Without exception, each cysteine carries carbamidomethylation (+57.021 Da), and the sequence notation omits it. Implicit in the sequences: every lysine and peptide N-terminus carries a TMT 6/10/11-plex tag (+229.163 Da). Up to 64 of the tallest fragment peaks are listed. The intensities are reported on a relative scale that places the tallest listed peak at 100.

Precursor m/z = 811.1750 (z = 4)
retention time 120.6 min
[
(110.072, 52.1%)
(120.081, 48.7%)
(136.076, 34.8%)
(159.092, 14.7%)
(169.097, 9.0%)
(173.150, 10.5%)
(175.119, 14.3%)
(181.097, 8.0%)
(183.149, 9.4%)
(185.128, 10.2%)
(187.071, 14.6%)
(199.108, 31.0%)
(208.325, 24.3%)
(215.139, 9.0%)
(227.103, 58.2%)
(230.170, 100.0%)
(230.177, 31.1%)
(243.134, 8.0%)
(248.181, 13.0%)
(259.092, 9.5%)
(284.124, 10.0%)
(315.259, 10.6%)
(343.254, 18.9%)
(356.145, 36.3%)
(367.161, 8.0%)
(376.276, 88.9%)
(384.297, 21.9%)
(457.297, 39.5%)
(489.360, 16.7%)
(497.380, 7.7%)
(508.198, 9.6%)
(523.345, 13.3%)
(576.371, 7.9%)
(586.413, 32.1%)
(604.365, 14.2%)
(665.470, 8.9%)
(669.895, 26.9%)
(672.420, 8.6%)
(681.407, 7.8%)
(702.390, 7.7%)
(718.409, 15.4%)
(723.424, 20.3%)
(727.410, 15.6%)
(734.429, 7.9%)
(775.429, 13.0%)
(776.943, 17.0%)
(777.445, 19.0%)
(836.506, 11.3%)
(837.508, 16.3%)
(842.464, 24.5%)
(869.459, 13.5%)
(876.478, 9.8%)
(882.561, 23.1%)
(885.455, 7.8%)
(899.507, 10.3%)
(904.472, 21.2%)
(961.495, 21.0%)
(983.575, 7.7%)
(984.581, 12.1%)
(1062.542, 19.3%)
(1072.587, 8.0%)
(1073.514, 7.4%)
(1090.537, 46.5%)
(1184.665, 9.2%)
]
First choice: LNFNGEGEPEELMVDNWRPAQPLK 99%
Mods: only the fixed ones
Calculated mass: 3240.6643 Da
Mass error: +2.0 ppm
Matched intensity: 67%
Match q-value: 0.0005
Organism: Homo sapiens
Observed mass: 3240.671 Da
Explained peaks:
immonium F: 120.081
immonium W: 159.092
int PA: 169.097
int GE: 187.071
int EP-CO: 199.108
int EL-CO: 215.139
int EP: 227.103
intact tag: 230.170
int EL: 243.134
int EE: 259.092
int GEP: 284.124
a_1: 315.259
b_1: 343.254
int EPE: 356.145
y_1: 376.276
b_2: 457.297
y_2: 489.360
a_3: 576.371
y_3: 586.413
b_3: 604.365
y_9²⁺: 669.895
b_4: 718.409
y_10²⁺: 727.410
b_5: 775.429
y_11²⁺: 776.943
y_11²⁺+i: 777.445
y_12²⁺: 842.464
a_6: 876.478
y_6: 882.561
b_6: 904.472
b_7: 961.495
a_8: 1062.542
b_8-NH3: 1073.514
b_8: 1090.537

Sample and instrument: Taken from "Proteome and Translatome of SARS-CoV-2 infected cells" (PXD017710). Species sampled: Homo sapiens. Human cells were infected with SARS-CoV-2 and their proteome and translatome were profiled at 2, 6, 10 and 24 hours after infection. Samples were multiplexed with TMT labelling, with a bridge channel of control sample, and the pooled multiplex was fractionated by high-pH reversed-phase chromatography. Conditions of this sample: run type: fraction series; material: cells; fraction: 4. The digest was prepared with trypsin. Mass spectrometer Q Exactive HF, fragmentation HCD.